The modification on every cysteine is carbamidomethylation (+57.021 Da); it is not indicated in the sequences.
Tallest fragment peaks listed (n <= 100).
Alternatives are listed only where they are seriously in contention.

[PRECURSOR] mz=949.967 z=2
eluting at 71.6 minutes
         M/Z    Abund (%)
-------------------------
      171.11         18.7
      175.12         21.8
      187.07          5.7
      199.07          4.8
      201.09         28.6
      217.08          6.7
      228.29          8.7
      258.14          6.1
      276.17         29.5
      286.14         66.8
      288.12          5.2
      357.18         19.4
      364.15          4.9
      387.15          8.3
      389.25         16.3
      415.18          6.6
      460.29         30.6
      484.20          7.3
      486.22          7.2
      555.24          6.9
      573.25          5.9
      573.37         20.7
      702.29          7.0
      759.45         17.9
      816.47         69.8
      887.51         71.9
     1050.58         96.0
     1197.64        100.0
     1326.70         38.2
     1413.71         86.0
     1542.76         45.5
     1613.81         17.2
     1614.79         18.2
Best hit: ADVAESEFYAGWIALTR, 99%
Chemical formula: C87H127N21O27
Matched intensity: 95%
From protein: Soluble lytic murein transglycosylase SdpA (sdpA, A0A0H3C7P1)
Taxon: Caulobacter vibrioides
Precursor neutral mass: 1897.919 Da
Matched peaks: 171.11 -> internal VA, 175.12 -> y1, 187.07 -> b2, 199.07 -> internal ES-18, 201.09 -> internal AE, 217.08 -> internal ES, 258.14 -> a3, 276.17 -> y2, 286.14 -> b3, 288.12 -> internal AES, 357.18 -> b4, 364.15 -> internal SEF, 389.25 -> y3, 415.18 -> internal DVAE, 460.29 -> y4, 486.22 -> b5, 555.24 -> b6-18, 573.25 -> b6, 573.37 -> y5, 702.29 -> b7, 759.45 -> y6, 816.47 -> y7, 887.51 -> y8, 1050.58 -> y9, 1197.64 -> y10, 1326.70 -> y11, 1413.71 -> y12, 1542.76 -> y13, 1613.81 -> y14

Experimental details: Sample: Caulobacter vibrioides. The peptides come from proteins digested with trypsin. These are HCD spectra acquired on Q Exactive Plus.